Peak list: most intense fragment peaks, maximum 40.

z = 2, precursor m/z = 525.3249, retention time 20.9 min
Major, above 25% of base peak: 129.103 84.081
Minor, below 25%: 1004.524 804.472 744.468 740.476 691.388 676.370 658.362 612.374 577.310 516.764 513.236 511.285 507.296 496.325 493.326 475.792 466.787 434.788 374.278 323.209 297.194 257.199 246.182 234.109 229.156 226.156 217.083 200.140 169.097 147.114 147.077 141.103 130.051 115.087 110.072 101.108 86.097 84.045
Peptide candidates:
1) KIM[Oxidation]STVKKV (0.90)
Modified residues: oxidation on M3
Chemical formula: C46H88N12O13S
Monoisotopic mass: 1048.6315 Da
Error: +3.6 ppm
Share of listed intensity explained: 35%
Cleavages seen: 4 of 8
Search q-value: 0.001
From protein: Lysosomal-trafficking regulator (LYST, Q99698)
Residues: 478-486
Protein's organism: Homo sapiens
Residues whose order the peaks leave open: K1-T5
What each peak is: {"84.08": "imm K-NH3", "86.10": "imm L/I", "101.11": "a1", "229.16": "y2-NH3", "246.18": "y2", "374.28": "y3", "466.79": "b8++", "493.33": "precursor-CH4SO++", "577.31": "b5", "612.37": "b6-CH4SO", "658.36": "b6-H2O", "676.37": "b6", "740.48": "b7-CH4SO", "744.47": "y7-CH4SO", "804.47": "b7"}

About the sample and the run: Organism(s): Homo sapiens. Peptides analyzed as is, no protease digest. Acquisition instrument: orbitrap.